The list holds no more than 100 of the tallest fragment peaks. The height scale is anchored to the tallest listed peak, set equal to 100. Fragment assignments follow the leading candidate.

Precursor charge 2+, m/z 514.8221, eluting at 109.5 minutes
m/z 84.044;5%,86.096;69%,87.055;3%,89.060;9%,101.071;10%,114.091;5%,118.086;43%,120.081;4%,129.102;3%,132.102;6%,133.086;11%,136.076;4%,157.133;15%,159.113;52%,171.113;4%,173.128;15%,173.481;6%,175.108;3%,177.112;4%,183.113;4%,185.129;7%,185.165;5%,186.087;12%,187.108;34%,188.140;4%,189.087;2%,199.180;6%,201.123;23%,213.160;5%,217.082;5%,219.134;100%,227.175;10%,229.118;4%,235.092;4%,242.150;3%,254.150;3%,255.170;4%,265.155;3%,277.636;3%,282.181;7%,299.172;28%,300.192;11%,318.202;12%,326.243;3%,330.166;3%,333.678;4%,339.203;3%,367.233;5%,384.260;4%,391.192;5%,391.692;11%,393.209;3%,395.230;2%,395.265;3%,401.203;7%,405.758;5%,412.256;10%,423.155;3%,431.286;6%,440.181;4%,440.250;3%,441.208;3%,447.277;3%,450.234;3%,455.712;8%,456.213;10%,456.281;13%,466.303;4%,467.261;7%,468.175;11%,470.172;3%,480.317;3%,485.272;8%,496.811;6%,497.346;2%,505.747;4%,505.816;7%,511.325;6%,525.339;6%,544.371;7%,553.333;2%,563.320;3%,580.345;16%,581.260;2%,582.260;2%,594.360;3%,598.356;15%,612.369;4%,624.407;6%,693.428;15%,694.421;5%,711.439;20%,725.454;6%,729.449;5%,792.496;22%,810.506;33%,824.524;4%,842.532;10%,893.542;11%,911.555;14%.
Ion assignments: 84.044 imm Q-17; 86.096 imm L/I; 101.071 imm Q; 118.086 y1; 159.113 a2; 171.113 int(LG); 185.165 int(VL-28); 186.087 int(GQ); 187.108 b2; 199.180 int(LL-28); 201.123 y2-18; 213.160 int(VL); 219.134 y2; 227.175 int(LL); 242.150 int(QL); 282.181 b3-18; 299.172 int(LGQ); 300.192 b3; 318.202 y3; 326.243 int(LLV); 339.203 b4-18; 412.256 int(LGQL); 431.286 y4; 467.261 b5-18; 485.272 b5; 505.816 precursor-18^2; 544.371 y5; 580.345 b6-18; 598.356 b6; 693.428 b7-18; 711.439 b7; 729.449 y7; 792.496 b8-18; 810.506 b8; 824.524 y8-18; 842.532 y8; 893.542 b9-18; 911.555 b9
Matches:
1. SVLGQLLVTV | 0.99
Modified residues: none
Formula: C47H85N11O14
Share of listed intensity explained: 68%
Source protein: Reduced folate transporter (SLC19A1, P41440)
Location: 168-177
Species: Homo sapiens

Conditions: Taxon: Homo sapiens. Experimental condition: run type: fraction series; strain: SK-N-MC expressing HLA-A*02:01; material: cells; health: Ewing sarcoma; treatment: interferon gamma; dose: 100 IU/mL; time: 24 h; extract: HLA class I peptides (bb7.2 immunoprecipitation); fraction: 4. The peptides under study were measured in the absence of a protease digestion step. Precursors were fragmented using HCD; instrument: Orbitrap Fusion.